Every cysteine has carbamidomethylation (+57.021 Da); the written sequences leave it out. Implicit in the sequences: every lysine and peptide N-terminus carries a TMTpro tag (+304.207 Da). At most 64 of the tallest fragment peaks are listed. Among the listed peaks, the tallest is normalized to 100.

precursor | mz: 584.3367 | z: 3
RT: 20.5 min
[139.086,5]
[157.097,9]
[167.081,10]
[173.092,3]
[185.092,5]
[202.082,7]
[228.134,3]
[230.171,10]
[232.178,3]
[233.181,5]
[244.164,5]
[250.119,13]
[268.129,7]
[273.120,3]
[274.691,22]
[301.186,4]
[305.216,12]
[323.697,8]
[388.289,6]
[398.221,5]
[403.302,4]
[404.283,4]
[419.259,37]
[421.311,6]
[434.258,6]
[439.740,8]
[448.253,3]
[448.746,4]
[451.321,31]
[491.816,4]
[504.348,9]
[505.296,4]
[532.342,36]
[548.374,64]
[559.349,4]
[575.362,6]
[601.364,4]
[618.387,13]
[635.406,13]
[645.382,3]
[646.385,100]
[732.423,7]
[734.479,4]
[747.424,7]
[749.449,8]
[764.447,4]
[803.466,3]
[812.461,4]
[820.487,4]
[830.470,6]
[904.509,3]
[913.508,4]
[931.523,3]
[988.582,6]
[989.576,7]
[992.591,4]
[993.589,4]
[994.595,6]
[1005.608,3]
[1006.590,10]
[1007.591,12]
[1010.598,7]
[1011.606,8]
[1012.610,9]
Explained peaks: y1 +K (451.321), y2 +P (548.374), y2^2 (274.691), y3 +S (635.406), y4 +N (749.449), y5 +A (820.487), b1 +N (419.259), b2 +I (532.342), b3 +N (646.385), b5 +PS (830.470), b6 +T (931.523), y4-NH3 (732.423), y5-NH3 (803.466), y6-NH3 (904.509), b5-H2O (812.461), b6-H2O (913.508), a2 (504.348), a3 (618.387), internal-PS-CO (157.097), internal-PS-H2O (167.081), internal-TA (173.092), internal-PS (185.092), internal-NS (202.082), internal-IN (228.134), internal-ANS (273.120), cleaved tag (305.216)
Leading candidate: NINPSTANSPK
Match confidence: 99%
Theoretical neutral mass: 1749.9870 Da | Share of listed intensity explained: 65% | From protein: Transcriptional coactivator YAP1 (YAP1, P46937) | Residues: 332-342 | Species: Homo sapiens | Observed mass: 1749.988 Da

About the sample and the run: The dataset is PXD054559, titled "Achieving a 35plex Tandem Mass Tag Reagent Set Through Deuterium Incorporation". Organism(s): Homo sapiens. Sample details: material: cells. Digestion enzyme: trypsin. Ion dissociation was performed by HCD.